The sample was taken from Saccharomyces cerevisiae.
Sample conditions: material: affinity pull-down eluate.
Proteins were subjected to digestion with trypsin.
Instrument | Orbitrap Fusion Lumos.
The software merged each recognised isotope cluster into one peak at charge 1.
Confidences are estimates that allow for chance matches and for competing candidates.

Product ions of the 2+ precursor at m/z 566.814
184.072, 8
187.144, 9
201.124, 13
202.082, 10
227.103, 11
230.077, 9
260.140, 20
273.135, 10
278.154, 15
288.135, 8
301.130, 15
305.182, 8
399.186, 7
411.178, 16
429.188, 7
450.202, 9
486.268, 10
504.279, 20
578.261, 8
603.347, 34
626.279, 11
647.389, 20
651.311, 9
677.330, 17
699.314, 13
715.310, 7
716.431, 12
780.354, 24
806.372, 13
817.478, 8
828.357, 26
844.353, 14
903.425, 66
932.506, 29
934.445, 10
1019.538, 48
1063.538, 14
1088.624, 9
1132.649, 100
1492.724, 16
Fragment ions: y3 = 305.182 | y5 = 504.279 | y6 = 603.347 | y7 = 716.431 | y8 = 817.478 | y9 = 932.506 | y10 = 1019.538 | b2 = 201.124 | y5-H2O = 486.268 | b4-H2O = 399.186
Ranked matches: {"ISS[Formyl]TIVAQSAK": "probable, 90%"}
Monoisotopic mass: 1131.6136 Da | Share of listed intensity explained: 26% | Cleavages seen: 7 of 10 | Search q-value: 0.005 | Residues whose order the peaks leave open: A7-Q8, S9-K11